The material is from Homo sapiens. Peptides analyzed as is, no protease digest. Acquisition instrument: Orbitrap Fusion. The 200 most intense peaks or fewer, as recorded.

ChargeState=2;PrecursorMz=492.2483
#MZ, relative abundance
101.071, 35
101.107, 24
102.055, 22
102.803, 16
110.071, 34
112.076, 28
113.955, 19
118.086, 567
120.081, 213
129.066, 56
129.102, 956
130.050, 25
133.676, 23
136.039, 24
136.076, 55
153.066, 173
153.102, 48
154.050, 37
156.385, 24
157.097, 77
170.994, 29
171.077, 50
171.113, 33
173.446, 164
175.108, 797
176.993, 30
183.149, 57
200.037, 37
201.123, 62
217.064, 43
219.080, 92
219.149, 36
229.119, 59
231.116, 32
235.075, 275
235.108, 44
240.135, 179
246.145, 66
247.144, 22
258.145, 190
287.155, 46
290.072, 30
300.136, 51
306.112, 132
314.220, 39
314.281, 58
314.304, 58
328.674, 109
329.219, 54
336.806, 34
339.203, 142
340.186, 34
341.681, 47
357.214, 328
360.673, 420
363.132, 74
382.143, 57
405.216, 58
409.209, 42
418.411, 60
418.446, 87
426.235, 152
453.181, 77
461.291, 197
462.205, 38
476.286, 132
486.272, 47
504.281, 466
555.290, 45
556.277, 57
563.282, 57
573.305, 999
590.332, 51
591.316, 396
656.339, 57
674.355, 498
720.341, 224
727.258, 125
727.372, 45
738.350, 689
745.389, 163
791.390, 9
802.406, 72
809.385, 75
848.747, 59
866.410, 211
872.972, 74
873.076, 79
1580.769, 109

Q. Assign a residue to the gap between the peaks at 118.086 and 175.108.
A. The gap is 57.022, which matches glycine (G), residue mass 57.021.

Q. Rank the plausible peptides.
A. KEVFSM(ox)AGV
How sure: 99%
Competing matches: none

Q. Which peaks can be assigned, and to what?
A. 118.086 (y1); 175.108 (y2); 246.145 (y3); 258.145 (b2); 357.214 (b3); 504.281 (b4); 591.316 (b5); 738.350 (b6); 809.385 (b7); 866.410 (b8); 157.097 (y2-18); 462.205 (y5-18); 563.282 (y6-64); 791.390 (y8-64); 240.135 (b2-18); 339.203 (b3-18); 340.186 (b3-17); 486.272 (b4-18); 573.305 (b5-18); 287.155 (b5-18^2); 674.355 (b6-64); 720.341 (b6-18); 360.673 (b6-18^2); 745.389 (b7-64); 802.406 (b8-64); 101.107 (a1); 329.219 (a3); 476.286 (a4); 101.071 (internal-AG-28); 129.066 (internal-AG); 201.123 (internal-EV-28); 217.064 (internal-SM(ox)-18); 219.080 (internal-M(ox)A); 219.149 (internal-VF-28); 229.119 (internal-EV); 235.075 (internal-SM(ox)); 235.108 (internal-FS); 247.144 (internal-VF); 306.112 (internal-SM(ox)A); 363.132 (internal-SM(ox)AG); 382.143 (internal-FSM(ox)); 453.181 (internal-FSM(ox)A); 102.055 (immonium E); 120.081 (immonium F)

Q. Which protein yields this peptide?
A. Heterogeneous nuclear ribonucleoprotein M (HNRNPM, P52272), residues 221 to 229.

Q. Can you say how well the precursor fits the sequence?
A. We calculate m/z 492.2470, so the error is +2.7 ppm.

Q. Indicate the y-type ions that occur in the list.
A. y1, y2 and y3.

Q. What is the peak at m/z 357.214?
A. Ion: b3. m/z: 357.214. Corresponds to the first 3 residues (KEV), charge 1+.